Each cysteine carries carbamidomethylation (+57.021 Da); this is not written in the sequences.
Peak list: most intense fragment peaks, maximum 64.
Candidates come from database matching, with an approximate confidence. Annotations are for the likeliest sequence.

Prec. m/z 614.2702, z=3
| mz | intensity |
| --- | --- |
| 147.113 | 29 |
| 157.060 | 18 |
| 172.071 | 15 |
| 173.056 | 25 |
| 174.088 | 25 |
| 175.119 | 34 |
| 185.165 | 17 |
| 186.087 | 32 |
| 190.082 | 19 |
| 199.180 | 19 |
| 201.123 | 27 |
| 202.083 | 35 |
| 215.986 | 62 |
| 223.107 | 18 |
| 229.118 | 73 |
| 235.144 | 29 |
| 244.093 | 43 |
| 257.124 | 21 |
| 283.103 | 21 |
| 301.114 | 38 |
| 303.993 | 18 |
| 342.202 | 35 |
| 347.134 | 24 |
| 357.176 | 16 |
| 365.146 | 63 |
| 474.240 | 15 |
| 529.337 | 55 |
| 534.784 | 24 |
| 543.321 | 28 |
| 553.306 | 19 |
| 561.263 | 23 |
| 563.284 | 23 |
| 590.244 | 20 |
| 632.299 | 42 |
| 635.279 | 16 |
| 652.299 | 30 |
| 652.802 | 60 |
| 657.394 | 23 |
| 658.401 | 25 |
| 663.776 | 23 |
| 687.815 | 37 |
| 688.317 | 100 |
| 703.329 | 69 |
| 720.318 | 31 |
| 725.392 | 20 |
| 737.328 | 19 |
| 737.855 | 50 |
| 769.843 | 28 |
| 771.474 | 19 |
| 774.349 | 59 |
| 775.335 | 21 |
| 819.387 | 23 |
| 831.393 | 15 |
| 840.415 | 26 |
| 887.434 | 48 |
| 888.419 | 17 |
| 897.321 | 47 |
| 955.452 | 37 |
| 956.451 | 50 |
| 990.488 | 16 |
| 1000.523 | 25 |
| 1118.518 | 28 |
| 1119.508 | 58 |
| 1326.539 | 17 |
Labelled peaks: 175.119: y(1), 561.263: y(4), 632.299: y(5), 703.329: y(6), 831.393: y(7), 897.321: b(8)
First choice: ADAHEEDELQAAEEQR [0.90]
Elemental formula: C73H113N23O33 | Theoretical neutral mass: 1839.7871 Da | Precursor mass error: +0.9 ppm | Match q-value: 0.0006 | Source protein: Coiled-coil domain-containing protein 93 (CCDC93, A0AAA9RRF6) | Organism: Bos taurus

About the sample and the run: Organism: Bos taurus. Recorded for this sample: material: testes parenchyma. For digestion, trypsin was used. Mass spectrometer Q Exactive, fragmentation HCD.